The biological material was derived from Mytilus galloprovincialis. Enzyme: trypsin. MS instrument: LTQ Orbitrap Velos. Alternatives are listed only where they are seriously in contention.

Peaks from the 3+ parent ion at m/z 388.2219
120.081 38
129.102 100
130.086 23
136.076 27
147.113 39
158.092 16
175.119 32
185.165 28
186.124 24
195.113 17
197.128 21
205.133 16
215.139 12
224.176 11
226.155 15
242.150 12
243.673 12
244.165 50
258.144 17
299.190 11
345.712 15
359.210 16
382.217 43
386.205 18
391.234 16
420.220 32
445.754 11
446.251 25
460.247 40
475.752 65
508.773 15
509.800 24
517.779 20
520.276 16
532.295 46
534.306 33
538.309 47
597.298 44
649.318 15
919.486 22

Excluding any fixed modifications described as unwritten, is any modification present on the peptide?
No modification to report.

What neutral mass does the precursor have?
1161.644 Da. Working: subtract the proton mass 1.00728 from the m/z, then multiply by 3.

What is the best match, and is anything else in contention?
SGKKLEEFPK
Estimated probability: 0.99
Competing matches: none found

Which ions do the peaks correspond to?
147.113 is y1, 244.165 is y2, 391.234 is y3, 520.276 is y4, 649.318 is y5, 445.754 is y7²⁺, 509.800 is y8²⁺, 538.309 is y9²⁺, 359.210 is y9³⁺, 919.486 is b8, 460.247 is b8²⁺, 508.773 is b9²⁺, 129.102 is y1-H2O, 130.086 is y1-NH3, 226.155 is y2-H2O, 382.217 is precursor-H2O³⁺, 120.081 is imm(F)